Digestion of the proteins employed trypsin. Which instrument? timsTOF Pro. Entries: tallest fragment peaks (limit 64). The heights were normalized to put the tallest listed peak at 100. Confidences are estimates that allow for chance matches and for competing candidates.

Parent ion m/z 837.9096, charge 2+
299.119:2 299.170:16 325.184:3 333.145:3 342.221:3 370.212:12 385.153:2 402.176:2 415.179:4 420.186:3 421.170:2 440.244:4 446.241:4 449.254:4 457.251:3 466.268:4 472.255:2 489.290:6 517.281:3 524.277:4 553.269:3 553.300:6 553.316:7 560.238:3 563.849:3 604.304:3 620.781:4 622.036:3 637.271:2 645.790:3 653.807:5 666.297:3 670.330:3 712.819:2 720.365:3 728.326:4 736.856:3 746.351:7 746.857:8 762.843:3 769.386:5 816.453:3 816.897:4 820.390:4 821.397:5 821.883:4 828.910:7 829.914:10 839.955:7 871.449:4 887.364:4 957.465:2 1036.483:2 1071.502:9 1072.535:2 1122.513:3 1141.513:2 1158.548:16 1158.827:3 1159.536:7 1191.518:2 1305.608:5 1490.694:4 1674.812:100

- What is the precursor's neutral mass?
  1673.805 Da, i.e. (m/z − 1.00728) × 2.

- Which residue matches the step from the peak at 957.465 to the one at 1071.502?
  The step is 114.037; asparagine (N) has residue mass 114.043 and matches it.

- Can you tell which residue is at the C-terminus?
  Arginine [R].

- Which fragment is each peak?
  299.170 is b3, 370.212 is b4, 420.186 is int NAFS, 446.241 is int INAF, 449.254 is y3-NH3, 466.268 is y3, 517.281 is b5, 553.316 is y4, 604.304 is b6, 736.856 is y13-H2O++, 769.386 is y6, 828.910 is precursor-H2O++, 957.465 is y8, 1071.502 is y9, 1122.513 is b11, 1141.513 is y10-NH3, 1158.548 is y10, 1191.518 is b12-H2O, 1305.608 is y11, 1490.694 is y13, 1674.812 is precursor

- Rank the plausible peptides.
  AINAFSNSTTN(deam)SYKR
Match confidence: 98%

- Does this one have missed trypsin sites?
  1 missed: after K14.

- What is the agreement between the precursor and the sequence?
  The calculated value is m/z 837.9077, and the resulting error is +2.2 ppm.

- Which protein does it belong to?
  Glutamine synthetase (glnA, A0A0H3C9D7), residues 308 to 322.

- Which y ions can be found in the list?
  y3, y4, y6, y8, y9, y10, y11 and y13.